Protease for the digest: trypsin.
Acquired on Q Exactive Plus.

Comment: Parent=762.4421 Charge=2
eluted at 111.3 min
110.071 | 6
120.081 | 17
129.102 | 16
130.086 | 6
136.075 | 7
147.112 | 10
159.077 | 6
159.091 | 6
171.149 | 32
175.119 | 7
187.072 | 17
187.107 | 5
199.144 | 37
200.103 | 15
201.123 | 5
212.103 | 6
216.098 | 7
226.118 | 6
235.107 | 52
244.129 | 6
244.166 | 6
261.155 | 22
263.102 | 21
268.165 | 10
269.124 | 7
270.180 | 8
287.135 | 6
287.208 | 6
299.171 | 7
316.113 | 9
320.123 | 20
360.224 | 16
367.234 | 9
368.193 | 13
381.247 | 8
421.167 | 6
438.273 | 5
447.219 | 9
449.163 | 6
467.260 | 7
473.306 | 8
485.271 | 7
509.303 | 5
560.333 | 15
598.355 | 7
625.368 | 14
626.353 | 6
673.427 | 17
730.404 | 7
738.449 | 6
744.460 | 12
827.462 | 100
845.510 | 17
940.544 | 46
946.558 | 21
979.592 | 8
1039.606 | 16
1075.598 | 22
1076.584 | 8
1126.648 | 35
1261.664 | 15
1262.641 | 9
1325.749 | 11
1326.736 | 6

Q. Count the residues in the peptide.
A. 15 residues.

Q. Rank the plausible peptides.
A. VVAQSVLPGILQGDK, 99%

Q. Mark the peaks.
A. 827.462 [y8+], 940.544 [y9+], 199.144 [b2+], 1126.648 [y11+], 171.149 [a2+], 946.558 [b10-H2O+], 1039.606 [y10+], 129.102 [y1-H2O+], 200.103 [internal AQ], 1325.749 [y13+], 147.112 [y1+], 268.165 [internal LPG], 447.219 [y4+], 367.234 [internal VLPG], 270.180 [b3+], 381.247 [internal LPGI], 299.171 [internal VAQ], 269.124 [internal AQS-H2O], 467.260 [b5-H2O+], 730.404 [y7+], 485.271 [b5+], 216.098 [internal QS], 244.129 [y2-H2O+], 130.086 [y1-NH3+], 287.135 [internal AQS], 509.303 [internal PGILQ], 187.107 [internal SV]
Apparently also in the isolation window: DFGEETTALSIVNK, 2+, precursor 762.38. Ions: 261.155 [y2+], 263.102 [b2+], 320.123 [b3+], 360.224 [y3+], 449.163 [b4+], 473.306 [y4+], 673.427 [y6+], 744.460 [y7+], 845.510 [y8+], 1075.598 [y10+], 1261.664 [y12+]